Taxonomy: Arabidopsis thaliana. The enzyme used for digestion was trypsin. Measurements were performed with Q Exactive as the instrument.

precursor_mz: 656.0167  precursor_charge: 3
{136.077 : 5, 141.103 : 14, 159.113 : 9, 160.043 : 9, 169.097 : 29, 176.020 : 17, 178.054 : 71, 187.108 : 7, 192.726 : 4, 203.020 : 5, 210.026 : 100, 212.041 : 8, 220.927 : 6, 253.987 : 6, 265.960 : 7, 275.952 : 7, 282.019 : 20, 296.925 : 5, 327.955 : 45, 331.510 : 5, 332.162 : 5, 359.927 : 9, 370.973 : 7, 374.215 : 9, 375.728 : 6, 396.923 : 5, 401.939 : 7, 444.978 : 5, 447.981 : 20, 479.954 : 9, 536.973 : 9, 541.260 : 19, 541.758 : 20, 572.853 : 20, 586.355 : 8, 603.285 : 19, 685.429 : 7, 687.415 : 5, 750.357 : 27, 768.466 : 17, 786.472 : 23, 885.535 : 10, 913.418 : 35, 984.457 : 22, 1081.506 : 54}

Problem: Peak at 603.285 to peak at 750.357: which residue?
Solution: The gap comes to 147.072. The residue that fits is phenylalanine (F), residue mass 147.068.

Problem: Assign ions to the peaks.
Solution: 136.077 (Y immonium), 159.113 (a(2)), 169.097 (b(2)-H2O), 187.108 (b(2)), 332.162 (int. PAY), 374.215 (y(3)), 541.260 (y(9)^2+), 541.758 (y(9)^2+ M+1), 586.355 (b(6)), 603.285 (y(5)), 685.429 (b(7)), 750.357 (y(6)), 768.466 (b(8)-H2O), 786.472 (b(8)), 885.535 (b(9)), 913.418 (y(7)), 984.457 (y(8)), 1081.506 (y(9))

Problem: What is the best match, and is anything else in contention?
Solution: SVTKAVVTVPAYFNDAQR
Chance of being right: 99%
Alternatives: n/a